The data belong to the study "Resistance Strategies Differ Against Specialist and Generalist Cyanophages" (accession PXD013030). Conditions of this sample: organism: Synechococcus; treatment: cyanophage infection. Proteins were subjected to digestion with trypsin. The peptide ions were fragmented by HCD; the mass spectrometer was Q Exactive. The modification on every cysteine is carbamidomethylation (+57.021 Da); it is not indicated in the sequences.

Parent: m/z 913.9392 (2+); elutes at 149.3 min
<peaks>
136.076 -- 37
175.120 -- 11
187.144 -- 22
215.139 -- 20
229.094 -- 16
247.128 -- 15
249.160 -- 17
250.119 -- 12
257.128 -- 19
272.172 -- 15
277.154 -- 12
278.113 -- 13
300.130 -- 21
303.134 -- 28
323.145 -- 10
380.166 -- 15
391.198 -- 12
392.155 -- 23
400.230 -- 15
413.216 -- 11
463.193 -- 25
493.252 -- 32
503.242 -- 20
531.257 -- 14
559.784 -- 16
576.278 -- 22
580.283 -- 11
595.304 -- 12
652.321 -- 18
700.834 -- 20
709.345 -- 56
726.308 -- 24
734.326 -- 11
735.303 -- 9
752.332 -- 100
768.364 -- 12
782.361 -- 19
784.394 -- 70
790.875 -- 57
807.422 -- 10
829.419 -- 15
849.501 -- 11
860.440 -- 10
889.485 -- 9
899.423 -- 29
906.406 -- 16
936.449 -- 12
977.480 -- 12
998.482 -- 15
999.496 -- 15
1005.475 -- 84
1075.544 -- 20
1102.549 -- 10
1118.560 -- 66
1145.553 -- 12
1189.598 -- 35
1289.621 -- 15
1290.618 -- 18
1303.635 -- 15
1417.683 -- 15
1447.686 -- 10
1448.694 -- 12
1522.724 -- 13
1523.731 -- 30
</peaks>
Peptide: ANHGISGDPGVIANNYID
Reliability: confident
Precursor mass error: +2.4 ppm | Explained intensity: 63% | Bonds covered: 12 of 17 | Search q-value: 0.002 | Precursor neutral mass: 1825.864 Da | Specificity: one end was not made by the enzyme
Fragment annotation: 136.076 [immonium Y], 229.094 [int(NN)], 247.128 [y(2)], 249.160 [int(YI-CO)], 250.119 [int(NY-CO)], 277.154 [int(YI)], 278.113 [int(NY)], 300.130 [int(ANN)], 323.145 [b(3)], 380.166 [b(4)], 391.198 [int(NYI)], 392.155 [int(NNY)], 413.216 [int(IANN)], 463.193 [int(ANNY)], 493.252 [b(5)], 503.242 [b(11)²⁺], 559.784 [b(12)²⁺], 580.283 [b(6)], 595.304 [b(13)²⁺], 652.321 [b(14)²⁺], 700.834 [b(15)-NH3²⁺], 709.345 [b(15)²⁺], 734.326 [b(8)-H2O], 735.303 [b(8)-NH3], 752.332 [b(8)], 782.361 [b(16)-NH3²⁺], 790.875 [b(16)²⁺], 906.406 [b(10)], 977.480 [a(11)], 1005.475 [b(11)], 1075.544 [y(10)], 1118.560 [b(12)], 1189.598 [b(13)], 1303.635 [b(14)], 1417.683 [b(15)]